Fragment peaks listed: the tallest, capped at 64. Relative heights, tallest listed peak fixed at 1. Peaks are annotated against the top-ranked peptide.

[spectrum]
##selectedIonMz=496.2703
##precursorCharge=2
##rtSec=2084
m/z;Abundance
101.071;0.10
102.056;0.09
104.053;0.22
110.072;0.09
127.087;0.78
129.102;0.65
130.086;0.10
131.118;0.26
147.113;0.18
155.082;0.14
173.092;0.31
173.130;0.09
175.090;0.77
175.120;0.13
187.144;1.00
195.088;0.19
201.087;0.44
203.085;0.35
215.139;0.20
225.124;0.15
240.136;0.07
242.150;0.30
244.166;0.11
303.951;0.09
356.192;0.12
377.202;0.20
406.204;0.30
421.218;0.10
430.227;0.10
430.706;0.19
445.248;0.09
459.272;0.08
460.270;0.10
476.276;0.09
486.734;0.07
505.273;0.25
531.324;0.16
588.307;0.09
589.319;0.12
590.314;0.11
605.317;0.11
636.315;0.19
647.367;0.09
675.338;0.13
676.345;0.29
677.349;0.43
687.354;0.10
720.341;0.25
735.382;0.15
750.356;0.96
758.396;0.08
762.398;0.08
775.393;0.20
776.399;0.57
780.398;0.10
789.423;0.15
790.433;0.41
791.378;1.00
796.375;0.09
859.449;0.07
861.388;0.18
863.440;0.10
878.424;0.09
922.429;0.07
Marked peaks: y1 +R (175.120), y5 (588.307), y6 +F (735.382), y7 +Q (863.440), b2-NH3 (240.136), imm(Q) (101.071)
Interpretation: KQFQDLGR, 0.90
PTMs: none; Formula: C43H70N14O13; Calculated monoisotopic mass: 990.5247 Da; Precursor error: +1.4 ppm; Backbone bonds with an ion: 4 of 7; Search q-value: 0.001; Protein match: Probable ATP-dependent RNA helicase DDX23 (Ddx23, D3Z0M9); Position in protein: 195-202; Taxon: Mus musculus; Measured neutral mass: 990.526 Da; Order not shown by the fragments: Q4-G7
Probable second peptide in the scan: AMADEVTEK, 2+, precursor 497.23. Ions: y1 (147.113), b2 (203.085), y3 (377.202), y5 (605.317), y6 (720.341), y7 (791.378)

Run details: The biological material was derived from Mus musculus. The sample: genotype: wild type; health: healthy. Protein cleavage by trypsin. Tandem mass spectra were obtained on Q Exactive HF-X by means of HCD fragmentation.